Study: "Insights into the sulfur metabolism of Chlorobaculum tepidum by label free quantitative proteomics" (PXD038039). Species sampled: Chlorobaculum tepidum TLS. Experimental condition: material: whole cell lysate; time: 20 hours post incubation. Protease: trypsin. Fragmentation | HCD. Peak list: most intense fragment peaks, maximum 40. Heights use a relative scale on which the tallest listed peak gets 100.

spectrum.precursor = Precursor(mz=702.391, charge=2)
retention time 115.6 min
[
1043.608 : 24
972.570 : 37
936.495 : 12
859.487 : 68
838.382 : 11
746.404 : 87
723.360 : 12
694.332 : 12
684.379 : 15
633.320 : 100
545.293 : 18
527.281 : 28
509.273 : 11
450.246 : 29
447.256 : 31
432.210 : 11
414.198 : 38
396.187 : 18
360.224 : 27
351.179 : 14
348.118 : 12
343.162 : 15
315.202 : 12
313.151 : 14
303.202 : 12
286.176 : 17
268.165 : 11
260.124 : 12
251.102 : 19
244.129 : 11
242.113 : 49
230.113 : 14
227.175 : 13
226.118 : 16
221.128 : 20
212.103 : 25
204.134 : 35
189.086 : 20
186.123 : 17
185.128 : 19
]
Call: TSATALILGESGVGK (0.99)
Monoisotopic mass: 1402.7668 Da
Explained intensity: 73%
Backbone bonds with an ion: 11 of 14
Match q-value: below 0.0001
Protein: Nitrogen fixation specific regulatory protein nifA (nifA, Q8KC95)
Taxon: Chlorobaculum tepidum
Observed mass: 1402.767 Da
Ion assignments: 633.32 y7 | 746.40 y8 | 859.49 y9 | 242.11 b3-H2O | 414.20 b5-H2O | 972.57 y10 | 204.13 y2 | 447.26 y5 | 527.28 b6-H2O | 360.22 y4 | 1043.61 y11 | 189.09 b2 | 185.13 internal AL | 545.29 b6 | 286.18 y3-NH3 | 186.12 y2-H2O | 226.12 internal ATA-H2O | 343.16 b4-H2O | 227.18 internal LI | 260.12 b3 | 303.20 y3 | 432.21 b5 | 244.13 internal ATA